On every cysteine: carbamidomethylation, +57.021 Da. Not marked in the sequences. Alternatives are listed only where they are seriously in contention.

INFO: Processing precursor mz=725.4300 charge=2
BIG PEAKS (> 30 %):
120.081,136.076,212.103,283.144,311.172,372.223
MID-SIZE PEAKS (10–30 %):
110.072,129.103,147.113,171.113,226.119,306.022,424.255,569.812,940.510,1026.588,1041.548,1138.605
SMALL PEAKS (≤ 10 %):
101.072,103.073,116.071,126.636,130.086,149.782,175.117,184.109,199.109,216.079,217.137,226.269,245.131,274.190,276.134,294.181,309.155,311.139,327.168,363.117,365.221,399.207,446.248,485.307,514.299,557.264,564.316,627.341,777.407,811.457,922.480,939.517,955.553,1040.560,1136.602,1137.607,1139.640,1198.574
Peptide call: [Delta:H(2)C(2)]-ANVIASALAQIPQK, strong
Calculated monoisotopic mass: 1448.8351 Da
Error: +7.1 ppm
Share of listed intensity explained: 37%
Backbone bonds with an ion: 7 of 13
Protein: UDP-glucuronosyltransferase 2B7 (UGT2B7, P16662)
Position in protein: 321-334
Precursor neutral mass: 1448.845 Da
Stretches of unproven order: A1-N2, S6-Q10, P12-Q13
Fragment ions:
* 101.072 = immonium Q
* 129.103 = y1-H2O
* 130.086 = y1-NH3
* 147.113 = y1
* 184.109 = a2
* 212.103 = b2
* 311.172 = b3
* 372.223 = y3
* 424.255 = b4
* 485.307 = y4
* 564.316 = b6-H2O
* 955.553 = y9
* 1026.588 = y10

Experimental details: The biological source of the sample is Homo sapiens. The peptides result from digestion with trypsin. Data acquired on Q Exactive HF.